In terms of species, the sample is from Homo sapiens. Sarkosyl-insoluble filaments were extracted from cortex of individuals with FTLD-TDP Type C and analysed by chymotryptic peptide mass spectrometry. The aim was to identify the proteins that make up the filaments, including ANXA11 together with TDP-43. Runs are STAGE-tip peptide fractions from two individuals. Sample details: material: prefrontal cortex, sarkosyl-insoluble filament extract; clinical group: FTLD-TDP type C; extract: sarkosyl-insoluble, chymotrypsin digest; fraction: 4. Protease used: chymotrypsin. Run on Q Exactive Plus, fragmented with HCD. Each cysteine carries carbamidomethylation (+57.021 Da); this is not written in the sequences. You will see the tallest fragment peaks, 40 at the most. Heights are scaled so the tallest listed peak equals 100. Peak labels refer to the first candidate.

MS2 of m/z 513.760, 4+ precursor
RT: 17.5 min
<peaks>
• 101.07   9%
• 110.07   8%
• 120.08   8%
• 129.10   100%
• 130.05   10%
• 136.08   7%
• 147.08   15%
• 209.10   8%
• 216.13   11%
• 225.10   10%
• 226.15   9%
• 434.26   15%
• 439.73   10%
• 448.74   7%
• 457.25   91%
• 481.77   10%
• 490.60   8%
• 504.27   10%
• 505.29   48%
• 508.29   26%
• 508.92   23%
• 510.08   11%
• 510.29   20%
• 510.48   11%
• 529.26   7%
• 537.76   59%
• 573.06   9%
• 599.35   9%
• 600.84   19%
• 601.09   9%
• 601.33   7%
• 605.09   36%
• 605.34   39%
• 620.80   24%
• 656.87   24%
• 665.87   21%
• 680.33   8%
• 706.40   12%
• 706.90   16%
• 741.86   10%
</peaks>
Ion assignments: y(4) at 434.26; b(2)^2 +KK at 129.10; b(10)^2 at 537.76; b(13)^2 +PST at 680.33; b(10)-NH3^2 at 529.26; b(12)-H2O^2 at 620.80
Interpretation: KKEDRSDGSAPSTSTASSKL 0.60
Observed mass: 2051.011 Da